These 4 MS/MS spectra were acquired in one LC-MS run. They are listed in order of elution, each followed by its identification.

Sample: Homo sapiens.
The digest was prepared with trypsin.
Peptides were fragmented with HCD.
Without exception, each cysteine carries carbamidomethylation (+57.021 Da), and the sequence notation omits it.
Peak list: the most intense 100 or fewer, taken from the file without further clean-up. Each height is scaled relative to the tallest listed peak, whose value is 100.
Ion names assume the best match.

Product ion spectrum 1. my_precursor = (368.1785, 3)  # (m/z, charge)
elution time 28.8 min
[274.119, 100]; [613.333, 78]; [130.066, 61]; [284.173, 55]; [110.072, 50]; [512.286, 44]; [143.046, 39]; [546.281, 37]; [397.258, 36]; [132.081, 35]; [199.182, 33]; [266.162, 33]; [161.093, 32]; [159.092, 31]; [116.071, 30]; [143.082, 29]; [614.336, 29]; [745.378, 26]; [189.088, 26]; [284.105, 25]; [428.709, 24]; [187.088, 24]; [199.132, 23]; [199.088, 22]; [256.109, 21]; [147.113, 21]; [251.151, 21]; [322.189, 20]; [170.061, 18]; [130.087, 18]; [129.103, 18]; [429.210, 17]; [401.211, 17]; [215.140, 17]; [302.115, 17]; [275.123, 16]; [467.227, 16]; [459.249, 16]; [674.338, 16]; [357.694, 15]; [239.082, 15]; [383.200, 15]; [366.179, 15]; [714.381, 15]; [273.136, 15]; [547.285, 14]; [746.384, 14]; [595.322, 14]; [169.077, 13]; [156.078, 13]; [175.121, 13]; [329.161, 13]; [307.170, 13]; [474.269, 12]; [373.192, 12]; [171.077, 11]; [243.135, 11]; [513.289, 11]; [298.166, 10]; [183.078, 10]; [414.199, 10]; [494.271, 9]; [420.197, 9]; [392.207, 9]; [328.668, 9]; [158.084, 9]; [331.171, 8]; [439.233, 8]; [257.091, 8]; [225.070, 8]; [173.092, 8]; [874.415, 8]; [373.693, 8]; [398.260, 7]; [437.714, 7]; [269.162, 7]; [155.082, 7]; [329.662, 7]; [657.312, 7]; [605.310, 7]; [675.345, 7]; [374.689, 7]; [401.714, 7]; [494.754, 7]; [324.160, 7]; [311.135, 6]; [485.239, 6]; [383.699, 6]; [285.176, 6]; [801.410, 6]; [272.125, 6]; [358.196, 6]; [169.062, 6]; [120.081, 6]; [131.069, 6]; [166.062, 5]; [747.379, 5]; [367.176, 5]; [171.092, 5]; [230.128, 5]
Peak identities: 147.113 y1 +K, 284.173 y2 +H, 397.258 y3 +I, 199.132 y3^2+, 512.286 y4 +D, 613.333 y5 +T, 307.170 y5^2+, 714.381 y6 +T, 357.694 y6^2+, 801.410 y7 +S, 401.211 y7^2+, 302.115 b2 +N[+0.9840]W, 129.103 y1-H2O, 130.087 y1-NH3, 266.162 y2-H2O, 494.271 y4-H2O, 595.322 y5-H2O, 298.166 y5-H2O^2+, 392.207 y7-H2O^2+, 284.105 b2-H2O, 274.119 a2, 366.179 DIH internal, 467.227 TDIH internal, 110.072 Imm-H, 159.092 Imm-W, 275.123 a2 M+1, 285.176 y2 M+1, 358.196 y6^2+ M+1, 398.260 y3 M+1, 401.714 y7^2+ M+1, 513.289 y4 M+1, 614.336 y5 M+1
Proposed sequence: N[+0.9840]WSTTDIHK [confident]
Modifications: deamidation on N1; Error: +4.1 ppm; Stretches of unproven order: N1-W2

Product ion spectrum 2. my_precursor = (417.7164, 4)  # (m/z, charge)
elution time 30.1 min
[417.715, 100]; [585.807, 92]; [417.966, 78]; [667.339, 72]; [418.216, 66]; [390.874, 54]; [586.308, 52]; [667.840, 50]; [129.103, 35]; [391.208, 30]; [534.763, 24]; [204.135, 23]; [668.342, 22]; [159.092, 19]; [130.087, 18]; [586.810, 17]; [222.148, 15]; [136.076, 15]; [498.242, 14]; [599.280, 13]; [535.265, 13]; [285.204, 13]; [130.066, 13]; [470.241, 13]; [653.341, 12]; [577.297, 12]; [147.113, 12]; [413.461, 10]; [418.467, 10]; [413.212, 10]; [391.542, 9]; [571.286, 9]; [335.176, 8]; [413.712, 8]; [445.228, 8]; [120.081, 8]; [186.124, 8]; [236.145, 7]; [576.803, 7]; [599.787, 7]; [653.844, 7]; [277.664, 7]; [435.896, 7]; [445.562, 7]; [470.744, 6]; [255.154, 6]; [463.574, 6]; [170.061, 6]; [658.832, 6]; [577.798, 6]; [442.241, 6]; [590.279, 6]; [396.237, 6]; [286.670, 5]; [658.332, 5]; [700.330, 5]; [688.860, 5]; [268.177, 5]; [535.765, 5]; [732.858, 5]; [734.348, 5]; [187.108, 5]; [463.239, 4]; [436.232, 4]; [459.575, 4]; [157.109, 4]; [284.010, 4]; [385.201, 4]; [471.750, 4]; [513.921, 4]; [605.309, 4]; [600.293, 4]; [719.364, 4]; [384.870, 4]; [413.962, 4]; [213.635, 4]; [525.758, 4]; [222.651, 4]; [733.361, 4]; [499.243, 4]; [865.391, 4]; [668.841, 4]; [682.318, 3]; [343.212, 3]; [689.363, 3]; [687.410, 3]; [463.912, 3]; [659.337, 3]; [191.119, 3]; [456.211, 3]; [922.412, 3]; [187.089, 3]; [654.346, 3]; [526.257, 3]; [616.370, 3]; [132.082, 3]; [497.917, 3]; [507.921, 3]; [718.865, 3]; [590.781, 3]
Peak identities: 147.113 y1 +K, 204.135 y2 +G, 335.176 y3 +M, 498.242 y4 +Y, 470.241 y8^2+, 534.763 y9^2+ +E, 599.280 y10^2+ +E, 285.204 b2 +RK, 236.145 b3^2+ +W, 585.807 b9^2+, 390.874 b9^3+, 667.339 b10^2+ +Y, 445.228 b10^3+, 732.858 b11^2+ +M, 507.921 b12^3+ +G, 129.103 y1-H2O, 130.087 y1-NH3, 186.124 y2-H2O, 187.108 y2-NH3, 525.758 y9-H2O^2+, 590.279 y10-H2O^2+, 268.177 b2-NH3, 463.239 b7-NH3^2+, 576.803 b9-H2O^2+, 577.297 b9-NH3^2+, 658.332 b10-H2O^2+, 658.832 b10-NH3^2+, 413.212 parent-H2O^4+, 413.461 parent-NH3^4+, 417.715 parent^4+, 442.241 GRID internal, 136.076 Imm-Y, 159.092 Imm-W, 391.208 b9^3+ M+1, 391.542 b9^3+ M+2, 413.712 parent-NH3^4+ M+1, 413.962 parent-NH3^4+ M+2, 417.966 parent^4+ M+1, 418.216 parent^4+ M+2, 418.467 parent^4+ M+3, 445.562 b10^3+ M+1, 470.744 y8^2+ M+1, 499.243 y4 M+1, 526.257 y9-H2O^2+ M+1, 535.265 y9^2+ M+1, 535.765 y9^2+ M+2, 577.798 b9-NH3^2+ M+1, 586.308 b9^2+ M+1, 586.810 b9^2+ M+2, 590.781 y10-H2O^2+ M+1, 599.787 y10^2+ M+1, 600.293 y10^2+ M+2, 659.337 b10-NH3^2+ M+1, 667.840 b10^2+ M+1, 668.342 b10^2+ M+2, 668.841 b10^2+ M+3, 733.361 b11^2+ M+1
Proposed sequence: RKWEEGRIDYMGK [confident]
Modifications: none; Error: +6.9 ppm; Stretches of unproven order: R1-K2, G6-D9

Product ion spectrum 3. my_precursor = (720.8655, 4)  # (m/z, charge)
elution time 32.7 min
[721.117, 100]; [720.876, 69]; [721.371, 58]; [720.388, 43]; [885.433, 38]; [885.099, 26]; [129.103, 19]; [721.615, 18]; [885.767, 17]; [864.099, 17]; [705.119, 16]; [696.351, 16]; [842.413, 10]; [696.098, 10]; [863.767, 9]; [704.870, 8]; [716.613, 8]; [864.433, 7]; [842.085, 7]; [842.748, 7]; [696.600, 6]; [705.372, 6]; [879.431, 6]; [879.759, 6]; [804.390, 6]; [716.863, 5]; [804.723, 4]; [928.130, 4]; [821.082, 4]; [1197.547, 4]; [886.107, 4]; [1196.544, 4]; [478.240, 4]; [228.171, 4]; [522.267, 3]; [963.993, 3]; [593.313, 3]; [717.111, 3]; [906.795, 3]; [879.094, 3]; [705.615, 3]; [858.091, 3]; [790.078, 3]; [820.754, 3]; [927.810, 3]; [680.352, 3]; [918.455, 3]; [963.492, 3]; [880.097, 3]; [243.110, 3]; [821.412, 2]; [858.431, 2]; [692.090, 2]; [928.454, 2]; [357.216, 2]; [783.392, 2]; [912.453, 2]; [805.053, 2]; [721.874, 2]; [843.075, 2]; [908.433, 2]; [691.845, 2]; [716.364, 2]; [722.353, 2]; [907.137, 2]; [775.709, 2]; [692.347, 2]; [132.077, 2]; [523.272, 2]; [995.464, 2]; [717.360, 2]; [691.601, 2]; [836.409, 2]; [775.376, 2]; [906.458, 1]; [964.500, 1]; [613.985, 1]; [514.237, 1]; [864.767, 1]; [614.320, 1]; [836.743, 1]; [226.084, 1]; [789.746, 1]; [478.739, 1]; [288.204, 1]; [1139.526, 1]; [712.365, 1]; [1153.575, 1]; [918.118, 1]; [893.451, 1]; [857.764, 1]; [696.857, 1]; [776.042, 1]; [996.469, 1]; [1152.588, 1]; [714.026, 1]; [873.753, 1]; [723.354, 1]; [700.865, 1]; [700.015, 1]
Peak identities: 514.237 y4, 478.240 y8^2+, 613.985 y14^3+, 700.015 y16^3+ +EE, 775.376 y18^3+ +PE, 804.390 y19^3+ +S, 842.085 y20^3+ +L, 885.099 y21^3+ +E, 927.810 y22^3+ +K, 696.098 y22^4+, 228.171 b2 +VK, 357.216 b3 +E, 963.492 b15^2+, 789.746 b19^3+, 129.103 y1-H2O, 1196.544 y10-NH3, 1153.575 y18-H2O^2+, 704.870 parent-CH4SO^4+, 716.364 parent-H2O^4+, 716.613 parent-NH3^4+, 478.739 y8^2+ M+1, 614.320 y14^3+ M+1, 696.351 y22^4+ M+1, 696.600 y22^4+ M+2, 696.857 y22^4+ M+3, 705.119 parent-CH4SO^4+ M+1, 705.372 parent-CH4SO^4+ M+2, 716.863 parent-NH3^4+ M+1, 717.111 parent-NH3^4+ M+2, 717.360 parent-NH3^4+ M+3, 775.709 y18^3+ M+1, 776.042 y18^3+ M+2, 790.078 b19^3+ M+1, 804.723 y19^3+ M+1, 805.053 y19^3+ M+2, 842.413 y20^3+ M+1, 842.748 y20^3+ M+2, 885.433 y21^3+ M+1, 885.767 y21^3+ M+2, 886.107 y21^3+ M+3, 963.993 b15^2+ M+1, 964.500 b15^2+ M+2, 1197.547 y10-NH3 M+1
Proposed sequence: VKELSPEEERRKWEEGRIDYM[+15.9949]GK [confident]
Modifications: oxidation on M21; Error: +3.2 ppm; Stretches of unproven order: P6-E7, R10-E15, G16-D19, Y20-K23

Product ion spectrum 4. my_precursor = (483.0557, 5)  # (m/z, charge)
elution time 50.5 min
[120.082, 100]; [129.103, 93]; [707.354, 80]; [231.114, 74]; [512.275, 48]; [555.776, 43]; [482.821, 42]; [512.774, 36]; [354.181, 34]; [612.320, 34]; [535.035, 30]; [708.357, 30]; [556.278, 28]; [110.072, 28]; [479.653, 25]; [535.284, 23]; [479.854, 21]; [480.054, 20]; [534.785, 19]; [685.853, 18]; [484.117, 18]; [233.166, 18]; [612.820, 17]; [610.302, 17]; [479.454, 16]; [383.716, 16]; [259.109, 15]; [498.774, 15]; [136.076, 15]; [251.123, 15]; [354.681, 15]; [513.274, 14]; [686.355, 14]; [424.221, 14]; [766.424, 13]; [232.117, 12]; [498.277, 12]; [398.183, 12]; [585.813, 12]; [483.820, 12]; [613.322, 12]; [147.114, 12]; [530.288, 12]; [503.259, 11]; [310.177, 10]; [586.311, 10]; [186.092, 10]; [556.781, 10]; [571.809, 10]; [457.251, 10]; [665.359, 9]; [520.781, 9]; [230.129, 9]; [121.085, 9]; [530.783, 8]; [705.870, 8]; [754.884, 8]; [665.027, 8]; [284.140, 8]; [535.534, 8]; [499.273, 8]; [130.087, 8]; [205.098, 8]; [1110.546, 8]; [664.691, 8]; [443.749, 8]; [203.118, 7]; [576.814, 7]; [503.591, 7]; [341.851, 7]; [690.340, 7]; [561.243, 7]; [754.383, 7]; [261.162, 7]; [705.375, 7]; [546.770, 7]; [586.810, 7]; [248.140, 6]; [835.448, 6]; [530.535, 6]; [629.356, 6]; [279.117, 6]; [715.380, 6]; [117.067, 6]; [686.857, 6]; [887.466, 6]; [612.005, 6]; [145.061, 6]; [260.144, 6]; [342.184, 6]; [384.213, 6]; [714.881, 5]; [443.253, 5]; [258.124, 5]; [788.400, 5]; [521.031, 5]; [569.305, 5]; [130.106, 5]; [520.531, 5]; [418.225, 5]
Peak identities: 147.114 y1 +K, 310.177 y2 +Y, 424.221 y3 +N, 610.302 y4 +W, 707.354 y5 +P, 354.181 y5^2+, 835.448 y6 +K, 418.225 y6^2+, 1110.546 y9 +GSM, 555.776 y9^2+, 612.320 y10^2+ +L, 685.853 y11^2+ +F, 754.383 y12^2+ +H, 503.259 y12^3+, 569.305 y14^3+ +VV, 612.005 y15^3+ +K, 664.691 y17^3+ +SA, 129.103 y1-H2O, 130.087 y1-NH3, 546.770 y9-H2O^2+, 258.124 b2-H2O, 259.109 b2-NH3, 788.400 b8-NH3, 887.466 b9-NH3, 443.749 b9-H2O^2+, 512.275 b10-H2O^2+, 585.813 b11-H2O^2+, 248.140 a2, 479.454 parent-H2O^5+, 479.653 parent-NH3^5+, 117.067 GS-CO internal, 145.061 GS internal, 205.098 FG internal, 233.166 FL-CO internal, 260.144 MK internal, 261.162 FL internal, 284.140 PW internal, 398.183 PWN internal, 110.072 Imm-H, 120.082 Imm-F, 136.076 Imm-Y, 121.085 Imm-F M+1, 130.106 y1-H2O M+1, 354.681 y5^2+ M+1, 479.854 parent-NH3^5+ M+1, 480.054 parent-NH3^5+ M+2, 503.591 y12^3+ M+1, 512.774 b10-H2O^2+ M+1, 513.274 b10-H2O^2+ M+2, 556.278 y9^2+ M+1, 556.781 y9^2+ M+2, 586.311 b11-H2O^2+ M+1, 586.810 b11-H2O^2+ M+2, 612.820 y10^2+ M+1, 613.322 y10^2+ M+2, 665.027 y17^3+ M+1, 665.359 y17^3+ M+2, 686.355 y11^2+ M+1, 686.857 y11^2+ M+2, 708.357 y5 M+1, 754.884 y12^2+ M+1
Proposed sequence: QFGSSAKVVHFLGSMKPWNYK [confident]
Modifications: none; Error: +6.8 ppm; Stretches of unproven order: Q1-S4, S5-A6, G13-M15